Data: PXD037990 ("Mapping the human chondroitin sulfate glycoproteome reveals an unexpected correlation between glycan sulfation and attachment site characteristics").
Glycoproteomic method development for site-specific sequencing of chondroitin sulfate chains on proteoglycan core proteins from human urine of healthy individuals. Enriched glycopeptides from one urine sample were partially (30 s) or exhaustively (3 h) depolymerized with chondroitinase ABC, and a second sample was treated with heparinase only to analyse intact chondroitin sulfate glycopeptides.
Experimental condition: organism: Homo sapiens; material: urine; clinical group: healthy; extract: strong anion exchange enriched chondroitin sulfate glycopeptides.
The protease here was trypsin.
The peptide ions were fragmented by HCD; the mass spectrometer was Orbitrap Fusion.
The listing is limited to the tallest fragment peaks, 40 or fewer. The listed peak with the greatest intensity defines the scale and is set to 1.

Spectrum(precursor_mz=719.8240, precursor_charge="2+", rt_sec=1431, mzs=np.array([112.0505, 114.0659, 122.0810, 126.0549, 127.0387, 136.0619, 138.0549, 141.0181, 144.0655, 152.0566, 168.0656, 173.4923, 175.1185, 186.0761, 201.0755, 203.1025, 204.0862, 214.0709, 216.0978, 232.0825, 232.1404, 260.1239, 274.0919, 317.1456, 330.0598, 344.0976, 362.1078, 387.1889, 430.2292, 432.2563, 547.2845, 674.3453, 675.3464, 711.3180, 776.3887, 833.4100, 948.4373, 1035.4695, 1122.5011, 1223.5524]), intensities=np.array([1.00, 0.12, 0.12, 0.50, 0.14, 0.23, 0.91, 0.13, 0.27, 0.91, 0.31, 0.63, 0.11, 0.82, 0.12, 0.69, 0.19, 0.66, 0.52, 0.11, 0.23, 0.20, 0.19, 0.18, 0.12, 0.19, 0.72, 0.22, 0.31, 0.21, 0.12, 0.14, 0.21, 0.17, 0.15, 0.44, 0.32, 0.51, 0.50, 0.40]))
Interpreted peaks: 175.1185 = y(1) | 232.1404 = y(2) | 432.2563 = y(4) | 547.2845 = y(5) | 675.3464 = y(6) | 776.3887 = y(7) | 833.4100 = y(8) | 948.4373 = y(9) | 1035.4695 = y(10) | 1122.5011 = y(11) | 1223.5524 = y(12) | 216.0978 = b(2) | 317.1456 = b(3)
Ranked matches:
1. TNTSSDGTQDSIGR, 0.99
Modified residues: none
Monoisotopic mass: 1437.6332 Da
Precursor error: +0.2 ppm
Share of listed intensity explained: 28%
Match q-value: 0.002
Cleavage: one end was not made by the enzyme
Order taken from the database: T1-N2, S11-I12